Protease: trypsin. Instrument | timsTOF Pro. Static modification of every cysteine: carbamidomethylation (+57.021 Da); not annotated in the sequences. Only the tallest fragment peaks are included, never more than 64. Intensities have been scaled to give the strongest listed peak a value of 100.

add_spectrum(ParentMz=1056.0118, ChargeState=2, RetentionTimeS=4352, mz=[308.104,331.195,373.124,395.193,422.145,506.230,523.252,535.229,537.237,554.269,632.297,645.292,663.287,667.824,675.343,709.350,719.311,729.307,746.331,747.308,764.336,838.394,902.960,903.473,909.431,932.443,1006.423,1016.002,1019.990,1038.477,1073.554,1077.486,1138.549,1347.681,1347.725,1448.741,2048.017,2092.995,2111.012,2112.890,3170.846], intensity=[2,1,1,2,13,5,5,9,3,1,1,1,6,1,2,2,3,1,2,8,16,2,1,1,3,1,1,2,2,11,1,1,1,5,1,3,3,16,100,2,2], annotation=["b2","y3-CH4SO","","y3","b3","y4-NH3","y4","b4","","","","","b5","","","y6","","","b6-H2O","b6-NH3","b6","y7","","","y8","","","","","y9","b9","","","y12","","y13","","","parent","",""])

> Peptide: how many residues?
Number of residues: 18.

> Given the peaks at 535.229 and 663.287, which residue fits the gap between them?
A gap of 128.058 fits glutamine (Q), residue mass 128.059.

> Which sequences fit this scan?
CFNIQTPLVEAESVQTM[+15.9949]K
Match confidence: 99%

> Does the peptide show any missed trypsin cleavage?
None were missed.

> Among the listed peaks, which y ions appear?
y3, y4, y6, y7, y8, y9, y12 and y13.

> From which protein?
Alpha-2-macroglobulin-like (LOC109096700, A0A9Q9X6C2, Cyprinus carpio), residues 85 to 102; the same sequence is also encoded elsewhere (other genes: 3).